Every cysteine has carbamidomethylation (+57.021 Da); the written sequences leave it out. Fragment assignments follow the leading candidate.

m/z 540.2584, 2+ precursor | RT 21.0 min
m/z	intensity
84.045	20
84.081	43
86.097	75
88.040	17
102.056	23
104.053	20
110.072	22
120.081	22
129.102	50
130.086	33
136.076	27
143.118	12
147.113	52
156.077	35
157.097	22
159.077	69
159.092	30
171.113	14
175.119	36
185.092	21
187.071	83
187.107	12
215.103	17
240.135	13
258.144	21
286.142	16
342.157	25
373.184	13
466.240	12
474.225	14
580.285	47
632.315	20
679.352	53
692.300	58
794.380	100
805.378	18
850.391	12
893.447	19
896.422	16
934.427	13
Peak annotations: 175.12 y1+ | 466.24 y3+ | 580.29 y4+ | 679.35 y5+ | 794.38 y6+ | 893.45 y7+ | 187.07 b2+ | 286.14 b3+ | 88.04 a1+ | 159.08 a2+ | 258.14 a3+ | 143.12 AV-CO internal | 171.11 AV internal | 187.11 VD-CO internal | 215.10 VD internal | 84.05 imm(Q-NH3) | 136.08 imm(Y)
Best candidate: DAVDVNYQR
Match confidence: very high
Molecular formula: C45H70N14O17
Precursor error: -1.9 ppm
Precursor neutral mass: 1078.502 Da
Order taken from the database: D1-A2, Y7-Q8

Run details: Enzyme used for proteolysis: trypsin. Fragmentation mode: HCD.